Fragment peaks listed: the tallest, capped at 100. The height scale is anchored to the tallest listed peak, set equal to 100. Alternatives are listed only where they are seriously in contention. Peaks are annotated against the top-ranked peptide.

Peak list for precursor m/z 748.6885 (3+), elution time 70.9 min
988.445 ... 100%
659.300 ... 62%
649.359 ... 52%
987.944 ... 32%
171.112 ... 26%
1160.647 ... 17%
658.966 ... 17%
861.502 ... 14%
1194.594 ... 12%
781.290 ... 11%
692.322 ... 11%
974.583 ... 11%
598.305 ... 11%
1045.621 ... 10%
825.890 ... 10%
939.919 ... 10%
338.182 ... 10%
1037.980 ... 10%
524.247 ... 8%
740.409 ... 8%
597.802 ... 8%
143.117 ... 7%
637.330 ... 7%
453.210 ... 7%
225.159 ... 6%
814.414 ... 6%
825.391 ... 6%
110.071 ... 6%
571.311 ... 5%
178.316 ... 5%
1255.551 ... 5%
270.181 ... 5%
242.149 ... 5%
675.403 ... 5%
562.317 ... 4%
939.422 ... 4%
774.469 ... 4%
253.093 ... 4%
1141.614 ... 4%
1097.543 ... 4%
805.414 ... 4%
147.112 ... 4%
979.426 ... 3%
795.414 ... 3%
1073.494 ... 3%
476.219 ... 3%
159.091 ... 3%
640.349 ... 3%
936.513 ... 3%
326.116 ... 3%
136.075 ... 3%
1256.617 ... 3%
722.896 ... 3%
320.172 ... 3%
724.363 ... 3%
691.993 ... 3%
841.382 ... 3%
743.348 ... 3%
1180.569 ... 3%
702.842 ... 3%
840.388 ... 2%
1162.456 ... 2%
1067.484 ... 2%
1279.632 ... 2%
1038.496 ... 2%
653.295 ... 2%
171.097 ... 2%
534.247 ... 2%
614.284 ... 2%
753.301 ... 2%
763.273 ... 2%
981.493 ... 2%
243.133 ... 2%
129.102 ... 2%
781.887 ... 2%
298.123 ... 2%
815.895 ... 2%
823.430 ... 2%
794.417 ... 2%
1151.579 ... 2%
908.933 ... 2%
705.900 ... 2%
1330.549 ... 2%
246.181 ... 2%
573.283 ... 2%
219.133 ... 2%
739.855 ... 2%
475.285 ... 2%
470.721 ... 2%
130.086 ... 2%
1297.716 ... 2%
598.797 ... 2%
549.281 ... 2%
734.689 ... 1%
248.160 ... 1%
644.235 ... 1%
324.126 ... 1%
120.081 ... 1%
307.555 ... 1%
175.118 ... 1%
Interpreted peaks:
- imm H, 110.07
- y1-18, 129.10
- y1-17, 130.09
- a2, 143.12
- y1, 147.11
- imm W, 159.09
- b2, 171.11
- y2, 248.16
- b3, 270.18
- y3, 476.22
- y9^2, 549.28
- y10^2, 597.80
- y10^2+i, 598.31
- y17^3, 658.97
- y18^3, 691.99
- y14^2, 781.89
- y7, 814.41
- y15^2, 825.39
- y15^2+i, 825.89
- y16^2, 939.42
- y17-17^2, 979.43
- y17^2, 987.94
- y9, 1097.54
- y10, 1194.59
Best match: VAVPC[+125.0477]SSGSHPPWPAGIC[+125.0477]TK
Probability: 0.99
Runners-up: none found
Modifications: N-ethylmaleimide on C5 and N-ethylmaleimide on C18
Calculated mass: 2243.0503 Da
Mass error: -3.0 ppm
Bonds covered: 11 of 19
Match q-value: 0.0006
Neutral mass: 2243.044 Da
Residues whose order the peaks leave open: V1-A2, S7-H10, P12-W13, P14-I17
Looks chimeric with: SLHDALSVLSQTVK [z=2] - y2 246.18, b3 338.18, b4 453.21, y4 475.29, b5 524.25, y5 562.32, b6 637.33, y6 675.40, b7 724.36, y7 774.47, b8 823.43, y8 861.50, b9 936.51, y9 974.58, y10 1045.62, y11 1160.65, y12 1297.72

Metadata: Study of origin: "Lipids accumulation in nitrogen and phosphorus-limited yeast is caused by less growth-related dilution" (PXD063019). Organisms in this study: Yarrowia lipolytica and Rhodotorula toruloides. Experimental condition: strain: IFO0880; material: cells; method: label-free data-dependent acquisition, Orbitrap Fusion Lumos. The proteins had been digested by trypsin. Precursors were fragmented using HCD.